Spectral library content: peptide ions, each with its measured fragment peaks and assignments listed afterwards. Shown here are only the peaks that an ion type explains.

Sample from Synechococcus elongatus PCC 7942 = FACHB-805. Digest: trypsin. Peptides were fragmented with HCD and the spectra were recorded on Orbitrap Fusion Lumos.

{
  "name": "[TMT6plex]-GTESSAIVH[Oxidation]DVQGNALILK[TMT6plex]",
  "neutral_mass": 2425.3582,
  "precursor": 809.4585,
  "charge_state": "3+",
  "mzs": [110.071,186.088,230.171,243.109,253.130,269.088,368.157,376.276,481.241,489.360,517.282,602.444,604.314,612.805,621.812,671.347,691.346,715.528,734.387,744.370,762.383,786.565,847.473,856.427,875.467,900.608,957.629,974.536,1068.664,1085.688,1127.590,1242.614,1341.688],
  "intensities": [15,7,52,11,9,10,26,60,18,77,11,59,12,7,38,10,23,41,12,7,100,23,8,14,90,13,35,34,7,11,8,18,11],
  "ion": ["imm. H","int QG","cleaved tag","int GNA","int VH[Oxidation]","int H[Oxidation]D","int VH[Oxidation]D","y1","int IVH[Oxidation]D","y2","b3","y3","b4","b10-18^2+","b10^2+","b11^2+","b5","y4","a6","b6-18","b6","y5","a7","b15^2+","b7","y6","y7","b8","y8-17","y8","b9","b10","b11"]
}
Match confidence: 90%

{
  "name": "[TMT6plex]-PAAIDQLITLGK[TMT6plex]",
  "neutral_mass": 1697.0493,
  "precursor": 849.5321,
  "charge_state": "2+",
  "mzs": [230.171,242.150,370.265,376.276,398.260,433.298,441.303,469.298,546.382,554.385,582.382,647.429,697.408,760.514,797.473,825.468,840.527,873.597,938.552,1001.655,1051.636,1116.685,1152.683,1229.765,1247.758,1265.764,1300.807,1371.839],
  "intensities": [100,3,9,14,16,23,6,30,13,4,12,23,26,13,4,19,5,9,17,11,14,12,7,6,3,4,4,4],
  "ion": ["cleaved tag","int QL","a2","y1","b2","y2","a3","b3","y3","a4","b4","y4","b5","y5","a6","b6","p-18^2+","y6","b7","y7","b8","y8","b9","y9","b10-18","b10","y10","y11"]
}
Match confidence: 99%

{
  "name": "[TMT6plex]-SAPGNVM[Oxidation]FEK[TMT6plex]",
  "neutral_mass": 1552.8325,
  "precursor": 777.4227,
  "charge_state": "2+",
  "mzs": [230.171,269.125,289.208,317.203,360.244,370.229,376.276,388.240,457.298,505.319,542.314,583.808,628.363,652.388,656.358,727.432,735.425,745.426,755.426,799.426,834.495,838.464,1005.556,1102.611,1114.573,1166.611,1173.650],
  "intensities": [42,4,7,22,14,2,15,33,4,5,2,2,4,9,8,18,10,100,6,2,3,3,3,17,3,4,3],
  "ion": ["cleaved tag","int PGN","a1","b1","a2","b2-18","y1","b2","a3","y2","b4","y8^2+","a5","y3","b5","a6","y4-64","p-64^2+","b6","y4","y5-64","b7-64","y7-64","y8-64","b9-64","y8","y9-64"]
}
Match confidence: 99%

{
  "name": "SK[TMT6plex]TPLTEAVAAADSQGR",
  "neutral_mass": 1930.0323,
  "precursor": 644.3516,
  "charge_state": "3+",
  "mzs": [158.093,175.119,230.170,302.135,420.263,429.268,445.298,447.231,484.785,493.790,520.303,528.334,546.345,562.257,633.295,704.332,756.483,775.369,874.438,945.475,1057.610,1074.517,1175.567],
  "intensities": [9,31,79,10,8,9,16,41,13,16,23,10,20,19,35,60,10,100,37,24,9,19,14],
  "ion": ["y1-17","y1","cleaved tag","int TEA","b6-18^2+","b6^2+","b2","y4","b7-18^2+","b7^2+","b8-18^2+","b3-18","b3","y5","y6","y7","b5","y8","y9","y10","b8","y11","y12"]
}
Match confidence: 99%

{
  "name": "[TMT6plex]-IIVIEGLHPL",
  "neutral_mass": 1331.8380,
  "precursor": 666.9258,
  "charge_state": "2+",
  "mzs": [110.071,229.155,230.171,235.119,243.134,300.156,308.172,315.260,343.255,348.203,366.214,428.344,456.339,527.412,552.853,555.407,769.539,797.534,854.556,939.645,967.640,1076.704,1104.704],
  "intensities": [100,51,13,5,1,2,2,7,15,6,6,2,18,2,2,27,2,13,52,10,23,2,1],
  "ion": ["imm. H","y2","cleaved tag","int HP","int IE","int IEG","int GLH","a1","b1","y3-18","y3","a2","b2","a3","b8^2+","b3","a5","b5","b6","a7","b7","a8","b8"]
}
Match confidence: 99%